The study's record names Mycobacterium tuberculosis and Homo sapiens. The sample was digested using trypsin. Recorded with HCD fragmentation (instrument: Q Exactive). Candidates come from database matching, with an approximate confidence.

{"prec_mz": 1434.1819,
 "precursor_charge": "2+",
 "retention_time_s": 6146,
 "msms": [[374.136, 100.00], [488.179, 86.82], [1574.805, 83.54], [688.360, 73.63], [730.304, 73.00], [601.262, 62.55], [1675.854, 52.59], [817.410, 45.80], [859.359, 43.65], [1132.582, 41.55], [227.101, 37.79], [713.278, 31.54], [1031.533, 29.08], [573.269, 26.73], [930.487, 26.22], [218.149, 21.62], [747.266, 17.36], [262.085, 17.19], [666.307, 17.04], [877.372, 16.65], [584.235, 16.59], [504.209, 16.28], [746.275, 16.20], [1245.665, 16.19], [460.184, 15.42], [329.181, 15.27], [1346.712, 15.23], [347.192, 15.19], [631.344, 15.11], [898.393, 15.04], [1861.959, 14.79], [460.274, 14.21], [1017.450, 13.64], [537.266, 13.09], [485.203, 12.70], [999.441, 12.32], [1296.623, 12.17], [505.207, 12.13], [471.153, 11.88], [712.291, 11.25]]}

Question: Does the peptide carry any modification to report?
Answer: Yes, the following: oxidation on M5.

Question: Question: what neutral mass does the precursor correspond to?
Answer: In daltons, 2866.349, from (m/z − 1.00728) × 2.

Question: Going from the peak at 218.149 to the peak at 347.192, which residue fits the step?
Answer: Gap 129.043: glutamate (E), residue mass 129.043.

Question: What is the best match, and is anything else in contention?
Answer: EFPEM(ox)NLESVTPMTLTTLEGGNLEAK
Probability: 99%
Next best: none in contention

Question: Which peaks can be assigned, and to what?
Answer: 218.149 [y2], 227.101 [int. PE], 262.085 [int. M(ox)N], 329.181 [y3-H2O], 347.192 [y3], 374.136 [int. PEM(ox)], 460.274 [y4], 485.203 [b4-H2O], 488.179 [int. PEM(ox)N], 504.209 [int. EM(ox)NL], 601.262 [int. PEM(ox)NL], 631.344 [y6], 688.360 [y7], 730.304 [int. PEM(ox)NLE], 746.275 [b6-H2O], 747.266 [b6-NH3], 817.410 [y8], 859.359 [b7-H2O], 877.372 [b7], 930.487 [y9], 1031.533 [y10], 1132.582 [y11], 1245.665 [y12], 1346.712 [y13], 1574.805 [y15], 1675.854 [y16], 1861.959 [y18]

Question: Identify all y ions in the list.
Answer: y2, y3, y4, y6, y7, y8, y9, y10, y11, y12, y13, y15, y16 and y18.

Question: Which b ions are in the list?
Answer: b7.

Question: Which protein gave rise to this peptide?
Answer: Lipocalin-1 (LCN1, P31025, Homo sapiens), residues 45 to 70.